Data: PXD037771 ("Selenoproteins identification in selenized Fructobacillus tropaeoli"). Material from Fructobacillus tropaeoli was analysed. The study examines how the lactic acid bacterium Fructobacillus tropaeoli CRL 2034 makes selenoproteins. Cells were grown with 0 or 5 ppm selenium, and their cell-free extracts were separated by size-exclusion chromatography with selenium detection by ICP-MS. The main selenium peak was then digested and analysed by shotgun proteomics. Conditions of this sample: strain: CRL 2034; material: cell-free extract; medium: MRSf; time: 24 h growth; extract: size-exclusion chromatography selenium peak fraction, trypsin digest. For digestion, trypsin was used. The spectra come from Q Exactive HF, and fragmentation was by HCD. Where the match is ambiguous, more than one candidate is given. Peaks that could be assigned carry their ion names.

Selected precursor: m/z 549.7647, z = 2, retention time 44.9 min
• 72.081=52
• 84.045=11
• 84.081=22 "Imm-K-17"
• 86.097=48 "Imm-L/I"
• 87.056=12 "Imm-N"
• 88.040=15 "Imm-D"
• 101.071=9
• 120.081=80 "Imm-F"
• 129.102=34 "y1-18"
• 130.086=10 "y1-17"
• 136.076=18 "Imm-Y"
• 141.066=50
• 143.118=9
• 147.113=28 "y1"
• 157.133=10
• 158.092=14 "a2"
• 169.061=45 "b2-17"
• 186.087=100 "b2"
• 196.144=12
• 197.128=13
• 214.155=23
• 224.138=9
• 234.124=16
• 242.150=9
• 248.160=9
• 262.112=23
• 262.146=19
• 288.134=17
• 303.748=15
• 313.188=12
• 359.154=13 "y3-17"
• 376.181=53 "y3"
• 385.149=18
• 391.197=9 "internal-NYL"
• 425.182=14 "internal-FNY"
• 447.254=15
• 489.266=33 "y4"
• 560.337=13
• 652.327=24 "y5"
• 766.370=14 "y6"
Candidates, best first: {"ANFNYLNDK": "99%"}
Mods: none | Chemical formula: C49H71N13O16 | Calculated monoisotopic mass: 1097.5142 Da | Precursor mass error: +0.6 ppm | Backbone bonds with an ion: 6 of 8 | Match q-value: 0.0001 | Protein match: Protein translocase subunit SecA (secA, A0ABM9MYS3) | Position in protein: 326-334 | Order taken from the database: A1-N2, N7-D8